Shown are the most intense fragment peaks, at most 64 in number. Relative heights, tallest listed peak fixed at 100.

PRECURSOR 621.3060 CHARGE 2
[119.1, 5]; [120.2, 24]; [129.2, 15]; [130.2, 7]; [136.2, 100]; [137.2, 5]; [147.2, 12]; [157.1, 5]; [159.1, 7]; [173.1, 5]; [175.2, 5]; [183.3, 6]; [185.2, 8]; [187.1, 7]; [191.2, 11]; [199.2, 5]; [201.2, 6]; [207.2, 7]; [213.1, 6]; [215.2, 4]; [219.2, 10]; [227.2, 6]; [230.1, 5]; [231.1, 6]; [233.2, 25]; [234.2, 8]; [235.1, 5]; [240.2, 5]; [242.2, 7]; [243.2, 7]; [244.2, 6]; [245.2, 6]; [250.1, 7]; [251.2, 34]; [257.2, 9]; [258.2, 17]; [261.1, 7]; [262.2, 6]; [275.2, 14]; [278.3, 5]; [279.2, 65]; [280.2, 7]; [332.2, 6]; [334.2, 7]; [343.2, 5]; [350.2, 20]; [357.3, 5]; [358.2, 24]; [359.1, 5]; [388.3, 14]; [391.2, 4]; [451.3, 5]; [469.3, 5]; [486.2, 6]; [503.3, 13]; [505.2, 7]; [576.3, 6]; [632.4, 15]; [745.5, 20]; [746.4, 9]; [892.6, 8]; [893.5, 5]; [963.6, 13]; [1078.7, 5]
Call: YDAFLEDLQK (confidence 99%)
Modifications: none
Elemental formula: C57H84N12O19
Monoisotopic mass: 1240.5976 Da
Bonds covered: 9 of 9
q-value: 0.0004
From protein: Cofilin/actin-depolymerizing factor homolog (725718, A0A7M7H478)
Position in protein: 49-58
Taxon: Apis mellifera
Cleavage: one end was not made by the enzyme
Fragment annotation: 120.2 is imm F, 129.2 is y1-H2O, 147.2 is y1, 251.2 is a2, 257.2 is y2-H2O, 258.2 is y2-NH3, 261.1 is b2-H2O, 275.2 is y2, 279.2 is b2, 332.2 is b3-H2O, 350.2 is b3, 388.3 is y3, 469.3 is a4, 503.3 is y4, 632.4 is y5, 745.5 is y6, 746.4 is y6 isotope, 892.6 is y7, 893.5 is y7 isotope, 963.6 is y8, 1078.7 is y9

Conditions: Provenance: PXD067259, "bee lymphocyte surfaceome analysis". Species: Apis mellifera. Sample details: material: hemocytes; extract: cell-surface tryptic shaving peptides. Protease used: trypsin. Note that the data were acquired on Orbitrap Exploris 240 with HCD fragmentation. Fragments were measured at unit resolution, so match them within 0.5 m/z.